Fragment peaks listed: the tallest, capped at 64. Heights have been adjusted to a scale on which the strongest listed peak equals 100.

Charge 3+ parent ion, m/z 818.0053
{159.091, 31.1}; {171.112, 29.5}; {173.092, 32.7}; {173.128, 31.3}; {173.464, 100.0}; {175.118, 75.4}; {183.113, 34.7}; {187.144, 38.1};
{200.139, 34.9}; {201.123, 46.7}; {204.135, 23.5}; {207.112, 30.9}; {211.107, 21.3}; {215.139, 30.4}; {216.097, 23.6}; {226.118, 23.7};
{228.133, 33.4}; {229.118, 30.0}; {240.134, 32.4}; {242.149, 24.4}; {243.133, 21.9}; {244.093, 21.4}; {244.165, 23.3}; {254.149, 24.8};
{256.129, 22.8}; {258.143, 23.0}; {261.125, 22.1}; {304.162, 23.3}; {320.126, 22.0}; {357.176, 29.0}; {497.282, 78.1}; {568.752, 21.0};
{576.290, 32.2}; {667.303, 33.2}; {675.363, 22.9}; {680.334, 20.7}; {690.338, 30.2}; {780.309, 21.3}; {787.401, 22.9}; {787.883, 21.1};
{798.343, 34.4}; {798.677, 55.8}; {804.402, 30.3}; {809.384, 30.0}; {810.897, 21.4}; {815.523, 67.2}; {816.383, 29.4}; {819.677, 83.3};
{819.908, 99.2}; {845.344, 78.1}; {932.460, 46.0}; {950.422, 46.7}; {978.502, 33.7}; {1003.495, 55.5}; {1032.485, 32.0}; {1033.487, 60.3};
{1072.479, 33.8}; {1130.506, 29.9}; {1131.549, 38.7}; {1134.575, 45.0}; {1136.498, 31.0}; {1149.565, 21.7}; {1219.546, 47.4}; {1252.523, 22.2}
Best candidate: IGETHEGDSQM(ox)DWMEEEKER 90%
Mods: oxidation on M11
Precursor error: -0.6 ppm
Bond coverage: 8 of 19
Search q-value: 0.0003
Order not shown by the fragments: E3-E6, G7-D12, M14-E15, E16-K18
What each peak is:
m/z 159.091: W immonium
m/z 171.112: b2
m/z 175.118: y1
m/z 304.162: y2
m/z 568.752: y8++
m/z 667.303: b6
m/z 690.338: y5
m/z 780.309: y19+++
m/z 950.422: y7
m/z 1136.498: y8

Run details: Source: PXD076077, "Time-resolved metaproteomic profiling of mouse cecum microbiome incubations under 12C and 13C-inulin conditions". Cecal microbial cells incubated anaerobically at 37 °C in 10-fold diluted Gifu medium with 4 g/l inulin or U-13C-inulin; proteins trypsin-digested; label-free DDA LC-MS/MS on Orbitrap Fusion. The enzyme used for digestion was trypsin. Fragment spectra were generated by HCD and measured on Orbitrap Fusion.